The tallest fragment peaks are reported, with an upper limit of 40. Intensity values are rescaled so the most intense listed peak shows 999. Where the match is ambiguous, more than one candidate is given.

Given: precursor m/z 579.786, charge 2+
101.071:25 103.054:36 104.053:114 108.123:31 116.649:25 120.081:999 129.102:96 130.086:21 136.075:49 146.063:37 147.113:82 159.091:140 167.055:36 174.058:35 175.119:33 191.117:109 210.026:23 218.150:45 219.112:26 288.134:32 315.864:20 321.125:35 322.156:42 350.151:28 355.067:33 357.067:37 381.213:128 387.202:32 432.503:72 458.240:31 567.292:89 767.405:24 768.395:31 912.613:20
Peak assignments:
147.113 y1
218.150 y2
381.213 y3
567.292 y4
767.405 y6
174.058 b1
321.125 b2
129.102 y1-H2O
130.086 y1-NH3
146.063 a1
191.117 internal-FA-CO
219.112 internal-FA
322.156 internal-WY-CO
350.151 internal-WY
387.202 internal-SIW
458.240 internal-ASIW
104.053 M immonium
120.081 F immonium
136.075 Y immonium
159.091 W immonium
Suggested sequence: (+42.01)-MFASIWYAK (confident)
Chemical formula: C57H79N11O13S; Calculated monoisotopic mass: 1157.5580 Da; Intensity explained: 83%; Cleavages seen: 7 of 8; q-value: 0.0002; Species: Mus musculus; Precursor neutral mass: 1157.557 Da; Residues the ladder does not order: S4-I5

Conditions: Species: Mus musculus. Recorded for this sample: strain: C57BL/6J; material: hippocampus; time: 7 days after status epilepticus induction. Digestion enzyme: trypsin. Tandem mass spectra were obtained on Q Exactive.